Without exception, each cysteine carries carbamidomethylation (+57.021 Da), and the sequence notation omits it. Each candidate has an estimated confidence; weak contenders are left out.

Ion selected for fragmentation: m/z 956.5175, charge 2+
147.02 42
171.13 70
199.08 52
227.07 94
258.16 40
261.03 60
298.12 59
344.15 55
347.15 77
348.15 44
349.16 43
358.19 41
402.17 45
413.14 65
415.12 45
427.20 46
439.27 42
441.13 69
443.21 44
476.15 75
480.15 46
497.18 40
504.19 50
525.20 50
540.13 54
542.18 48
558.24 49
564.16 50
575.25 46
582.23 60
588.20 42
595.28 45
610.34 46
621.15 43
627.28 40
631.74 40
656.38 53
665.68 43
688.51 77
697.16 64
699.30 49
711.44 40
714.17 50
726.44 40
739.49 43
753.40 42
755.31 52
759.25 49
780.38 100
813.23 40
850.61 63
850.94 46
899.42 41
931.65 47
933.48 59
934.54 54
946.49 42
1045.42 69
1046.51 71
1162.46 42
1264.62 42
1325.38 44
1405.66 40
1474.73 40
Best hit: VLPESNNIIDEIVESIK
Conf.: 90%
Modified residues: none | Precursor error: +0.2 ppm | Bonds covered: 8 of 16 | Taxon: Trichodesmium erythraeum | Order not fixed by the main ion series: V1-L2, P3-E4, S5-I8, I9-E11, S15-I16
Peaks accounted for: 147.02 is y1, 347.15 is y3, 439.27 is b4, 476.15 is y4, 575.25 is y5, 688.51 is y6, 850.61 is y15^2, 1045.42 is y9

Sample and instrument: This one is from Trichodesmium erythraeum IMS101. Recorded for this sample: strain: IMS101. Protease for the digest: trypsin. The instrument in this experiment was Orbitrap Fusion. MS2 resolution: low (0.5 m/z tolerance).